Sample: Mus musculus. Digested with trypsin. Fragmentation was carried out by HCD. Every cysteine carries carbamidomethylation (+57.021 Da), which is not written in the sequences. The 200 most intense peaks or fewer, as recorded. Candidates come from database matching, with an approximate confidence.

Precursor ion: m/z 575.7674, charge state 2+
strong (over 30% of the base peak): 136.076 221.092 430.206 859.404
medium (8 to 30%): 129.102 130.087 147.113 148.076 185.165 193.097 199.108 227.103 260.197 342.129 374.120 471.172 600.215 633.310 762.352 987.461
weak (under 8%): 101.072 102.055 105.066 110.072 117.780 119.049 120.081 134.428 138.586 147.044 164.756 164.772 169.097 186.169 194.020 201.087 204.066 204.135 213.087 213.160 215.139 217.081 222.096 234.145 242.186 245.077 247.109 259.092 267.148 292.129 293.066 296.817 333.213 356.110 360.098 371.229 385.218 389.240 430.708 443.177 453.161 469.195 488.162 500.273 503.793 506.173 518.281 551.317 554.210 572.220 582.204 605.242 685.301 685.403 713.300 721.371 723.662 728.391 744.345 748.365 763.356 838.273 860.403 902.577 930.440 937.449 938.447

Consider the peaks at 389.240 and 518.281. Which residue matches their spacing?
They sit 129.041 apart, and that matches glutamate (E) (residue mass 129.043).

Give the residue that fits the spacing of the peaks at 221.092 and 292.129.
They sit 71.037 apart, and that matches alanine (A) (residue mass 71.037).

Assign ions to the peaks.
147.113: y1; 260.197: y2; 389.240: y3; 518.281: y4; 633.310: y5; 762.352: y6; 859.404: y7; 430.206: y7^2; 930.440: y8; 987.461: y9; 221.092: b2; 292.129: b3; 129.102: y1-H2O; 130.087: y1-NH3; 242.186: y2-H2O; 371.229: y3-H2O; 500.273: y4-H2O; 744.345: y6-H2O; 193.097: a2; 169.097: internal AP; 199.108: internal PE-CO; 217.081: internal ED-CO; 227.103: internal PE; 245.077: internal ED; 259.092: internal EE; 342.129: internal PED; 356.110: internal EDE-H2O; 374.120: internal EDE; 471.172: internal PEDE; 600.215: internal PEDEE; 713.300: internal PEDEEL; 102.055: immonium E; 136.076: immonium Y; 222.096: b2+i; 430.708: y7^2+i; 763.356: y6+i; 860.403: y7+i

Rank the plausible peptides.
1. YGAPEDEELK, 0.99

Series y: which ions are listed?
y1, y2, y3, y4, y5, y6, y7, y8 and y9.